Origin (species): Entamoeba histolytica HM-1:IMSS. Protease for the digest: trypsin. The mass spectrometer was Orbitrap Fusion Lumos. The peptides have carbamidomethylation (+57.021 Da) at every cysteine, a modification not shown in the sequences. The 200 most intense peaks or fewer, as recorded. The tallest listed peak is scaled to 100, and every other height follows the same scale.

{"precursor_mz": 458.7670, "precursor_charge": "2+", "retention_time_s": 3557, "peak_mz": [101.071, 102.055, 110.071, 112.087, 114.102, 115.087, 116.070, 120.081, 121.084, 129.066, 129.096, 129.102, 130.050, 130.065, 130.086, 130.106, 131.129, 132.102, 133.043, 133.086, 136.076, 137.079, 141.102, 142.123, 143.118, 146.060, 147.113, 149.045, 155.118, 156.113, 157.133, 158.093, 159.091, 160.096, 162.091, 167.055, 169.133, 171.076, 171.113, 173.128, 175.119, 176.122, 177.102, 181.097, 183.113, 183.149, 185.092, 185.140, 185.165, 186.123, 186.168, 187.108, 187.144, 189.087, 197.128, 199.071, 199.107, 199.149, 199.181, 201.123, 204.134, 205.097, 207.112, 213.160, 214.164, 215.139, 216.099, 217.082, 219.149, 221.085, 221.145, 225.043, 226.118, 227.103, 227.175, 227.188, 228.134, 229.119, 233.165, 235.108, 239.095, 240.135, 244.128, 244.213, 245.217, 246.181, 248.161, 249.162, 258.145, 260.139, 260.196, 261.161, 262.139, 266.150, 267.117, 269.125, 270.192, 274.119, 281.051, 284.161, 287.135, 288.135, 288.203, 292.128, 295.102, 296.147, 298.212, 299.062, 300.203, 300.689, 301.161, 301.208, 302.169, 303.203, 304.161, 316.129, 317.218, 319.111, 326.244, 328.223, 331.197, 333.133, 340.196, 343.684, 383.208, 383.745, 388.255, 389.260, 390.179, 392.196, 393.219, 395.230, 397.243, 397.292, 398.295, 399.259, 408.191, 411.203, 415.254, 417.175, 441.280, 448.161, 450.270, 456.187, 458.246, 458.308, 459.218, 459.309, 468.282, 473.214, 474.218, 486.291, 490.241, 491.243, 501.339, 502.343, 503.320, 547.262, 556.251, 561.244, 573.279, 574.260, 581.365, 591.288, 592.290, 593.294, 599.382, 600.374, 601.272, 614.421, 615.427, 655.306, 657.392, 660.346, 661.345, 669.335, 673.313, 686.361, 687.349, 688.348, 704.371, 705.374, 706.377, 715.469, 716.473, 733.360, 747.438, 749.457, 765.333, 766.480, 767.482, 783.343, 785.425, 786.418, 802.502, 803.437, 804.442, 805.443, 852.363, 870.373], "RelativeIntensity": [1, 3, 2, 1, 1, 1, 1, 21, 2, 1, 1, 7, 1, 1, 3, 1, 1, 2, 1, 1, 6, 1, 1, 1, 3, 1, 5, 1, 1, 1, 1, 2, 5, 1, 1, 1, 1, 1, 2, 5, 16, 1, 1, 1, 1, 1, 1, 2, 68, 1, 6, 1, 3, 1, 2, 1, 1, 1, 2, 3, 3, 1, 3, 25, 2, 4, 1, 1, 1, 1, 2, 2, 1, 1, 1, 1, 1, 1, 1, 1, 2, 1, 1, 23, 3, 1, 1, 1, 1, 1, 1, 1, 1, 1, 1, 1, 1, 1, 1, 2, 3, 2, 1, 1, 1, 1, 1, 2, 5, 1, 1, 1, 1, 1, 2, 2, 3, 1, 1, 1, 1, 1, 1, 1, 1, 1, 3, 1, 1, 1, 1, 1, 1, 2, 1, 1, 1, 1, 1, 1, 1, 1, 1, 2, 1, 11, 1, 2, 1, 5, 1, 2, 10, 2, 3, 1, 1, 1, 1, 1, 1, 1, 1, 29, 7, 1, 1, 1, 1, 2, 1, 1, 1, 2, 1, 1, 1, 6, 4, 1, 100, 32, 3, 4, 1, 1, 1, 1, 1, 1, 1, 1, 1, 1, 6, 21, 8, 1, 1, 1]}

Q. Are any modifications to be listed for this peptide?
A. Nope.

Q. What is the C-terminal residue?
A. R, that is, arginine.

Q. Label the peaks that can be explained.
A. 102.055 is Imm-E | 112.087 is Imm-R-NH3 | 158.093 is y1-NH3 | 159.091 is Imm-W | 160.096 is Imm-W iso1 | 175.119 is y1 | 176.122 is y1 iso1 | 185.165 is a2 | 186.168 is a2 iso1 | 187.144 is int. LT-CO | 197.128 is int. LT-H2O | 213.160 is b2 | 214.164 is b2 iso1 | 215.139 is int. LT | 260.139 is int. TW-CO | 287.135 is y2-NH3 | 288.135 is int. TW | 296.147 is y4 2+ | 304.161 is y2 | 316.129 is int. WE | 326.244 is b3 | 343.684 is y5-H2O 2+ | 393.219 is y6-H2O 2+ | 417.175 is int. TWE | 473.214 is y3-NH3 | 474.218 is y3-NH3 iso1 | 490.241 is y3 | 491.243 is y3 iso1 | 573.279 is y4-H2O | 574.260 is y4-NH3 | 591.288 is y4 | 592.290 is y4 iso1 | 593.294 is y4 iso2 | 686.361 is y5-H2O | 687.349 is y5-NH3 | 688.348 is y5-NH3 iso1 | 704.371 is y5 | 705.374 is y5 iso1 | 706.377 is y5 iso2 | 785.425 is y6-H2O | 786.418 is y6-NH3 | 803.437 is y6 | 804.442 is y6 iso1 | 805.443 is y6 iso2

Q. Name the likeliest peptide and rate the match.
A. IVLTWER
ID confidence: very high, 99%

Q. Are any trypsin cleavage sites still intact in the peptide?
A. It has none.

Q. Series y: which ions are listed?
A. y1, y2, y3, y4, y5 and y6.